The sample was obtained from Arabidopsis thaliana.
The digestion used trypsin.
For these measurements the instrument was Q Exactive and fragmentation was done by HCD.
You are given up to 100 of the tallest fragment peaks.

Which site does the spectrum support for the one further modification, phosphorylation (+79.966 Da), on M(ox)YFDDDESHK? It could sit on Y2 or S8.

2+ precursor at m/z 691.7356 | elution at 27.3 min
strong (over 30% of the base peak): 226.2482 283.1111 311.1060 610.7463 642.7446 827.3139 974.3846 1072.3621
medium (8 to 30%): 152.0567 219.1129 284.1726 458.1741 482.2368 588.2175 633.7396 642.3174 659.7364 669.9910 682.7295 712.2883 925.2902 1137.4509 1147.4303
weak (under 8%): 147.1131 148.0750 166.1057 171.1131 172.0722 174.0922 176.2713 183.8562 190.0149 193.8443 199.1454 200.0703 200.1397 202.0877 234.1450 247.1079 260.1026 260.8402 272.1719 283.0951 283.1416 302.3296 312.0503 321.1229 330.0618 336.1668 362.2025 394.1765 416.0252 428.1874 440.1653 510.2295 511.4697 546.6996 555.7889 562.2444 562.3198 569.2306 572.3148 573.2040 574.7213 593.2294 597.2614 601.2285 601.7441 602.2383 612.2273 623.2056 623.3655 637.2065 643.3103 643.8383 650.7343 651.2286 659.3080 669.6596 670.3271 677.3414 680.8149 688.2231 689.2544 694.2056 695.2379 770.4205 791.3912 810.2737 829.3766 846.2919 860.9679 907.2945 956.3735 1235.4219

What is seen for b2 at 311.1060, b3 at 458.1741 and y8 at 1072.3621 fits S8 and does not fit Y2. Modified at S8: M(ox)YFDDDES(ph)HK.

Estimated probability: 99%
Marked peaks:
| m/z | ion |
|---|---|
| 147.1131 | y1 |
| 284.1726 | y2 |
| 695.2379 | y5 |
| 810.2737 | y6 |
| 925.2902 | y7 |
| 1072.3621 | y8 |
| 1235.4219 | y9 |
| 311.1060 | b2 |
| 458.1741 | b3 |
| 573.2040 | b4 |
| 688.2231 | b5 |
| 482.2368 | y4-H3PO4 |
| 597.2614 | y5-H3PO4 |
| 712.2883 | y6-H3PO4 |
| 827.3139 | y7-H3PO4 |
| 907.2945 | y7-H2O |
| 974.3846 | y8-H3PO4 |
| 1137.4509 | y9-H3PO4 |
| 569.2306 | y9-H3PO4(2+) |
| 247.1079 | b2-CH4SO |
| 394.1765 | b3-CH4SO |
| 440.1653 | b3-H2O |
| 283.1111 | a2 |
| 642.7446 | precursor-H3PO4(2+) |
| 659.7364 | precursor-CH4SO(2+) |
| 682.7295 | precursor-H2O(2+) |